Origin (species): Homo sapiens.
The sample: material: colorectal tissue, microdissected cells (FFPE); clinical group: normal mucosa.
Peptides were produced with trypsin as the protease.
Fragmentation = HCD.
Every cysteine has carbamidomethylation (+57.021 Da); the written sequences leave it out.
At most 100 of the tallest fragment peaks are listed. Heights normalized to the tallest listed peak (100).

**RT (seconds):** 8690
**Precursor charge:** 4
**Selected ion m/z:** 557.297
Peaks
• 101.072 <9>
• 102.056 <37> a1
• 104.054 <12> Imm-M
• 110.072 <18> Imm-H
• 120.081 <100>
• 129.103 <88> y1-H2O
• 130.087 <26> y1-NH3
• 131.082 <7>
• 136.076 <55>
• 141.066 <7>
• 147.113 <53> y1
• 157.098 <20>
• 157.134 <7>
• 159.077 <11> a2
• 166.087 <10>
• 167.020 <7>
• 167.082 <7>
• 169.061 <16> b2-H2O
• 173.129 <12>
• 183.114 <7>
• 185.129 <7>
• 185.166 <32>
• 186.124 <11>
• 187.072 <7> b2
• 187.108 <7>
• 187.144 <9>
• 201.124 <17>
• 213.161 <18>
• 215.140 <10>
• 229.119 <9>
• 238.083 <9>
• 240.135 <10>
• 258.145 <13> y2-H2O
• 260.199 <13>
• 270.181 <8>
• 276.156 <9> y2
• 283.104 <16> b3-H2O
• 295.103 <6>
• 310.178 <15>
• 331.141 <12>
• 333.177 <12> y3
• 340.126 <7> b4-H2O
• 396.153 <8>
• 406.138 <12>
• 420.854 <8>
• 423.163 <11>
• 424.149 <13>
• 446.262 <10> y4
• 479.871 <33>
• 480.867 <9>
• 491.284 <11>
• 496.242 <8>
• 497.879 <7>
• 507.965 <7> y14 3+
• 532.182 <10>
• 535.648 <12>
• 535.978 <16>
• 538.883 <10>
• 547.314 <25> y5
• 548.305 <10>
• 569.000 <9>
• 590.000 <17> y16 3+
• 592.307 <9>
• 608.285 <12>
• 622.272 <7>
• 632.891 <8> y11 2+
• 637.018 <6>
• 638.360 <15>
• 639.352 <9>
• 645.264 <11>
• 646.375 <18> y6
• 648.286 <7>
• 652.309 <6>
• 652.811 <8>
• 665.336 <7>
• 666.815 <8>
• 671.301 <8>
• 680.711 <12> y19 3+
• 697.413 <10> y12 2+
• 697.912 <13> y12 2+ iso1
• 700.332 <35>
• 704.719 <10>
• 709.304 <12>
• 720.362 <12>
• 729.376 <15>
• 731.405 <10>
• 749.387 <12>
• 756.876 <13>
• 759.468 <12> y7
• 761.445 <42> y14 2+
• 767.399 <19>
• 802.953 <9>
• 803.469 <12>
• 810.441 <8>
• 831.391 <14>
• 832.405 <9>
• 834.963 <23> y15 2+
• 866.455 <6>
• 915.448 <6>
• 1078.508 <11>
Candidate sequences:
- EGNGTVM[+15.9949]GAEIRHVLVTLGEK [near certain, 99%]
Intensity explained: 35%
Bond coverage: 13 of 20
Protein: Myosin light polypeptide 6 (MYL6, P60660)
Taxon: Homo sapiens
Neutral mass: 2225.159 Da
Residues whose order the peaks leave open: E1-G2, N3-T5, G8-A9, I11-V14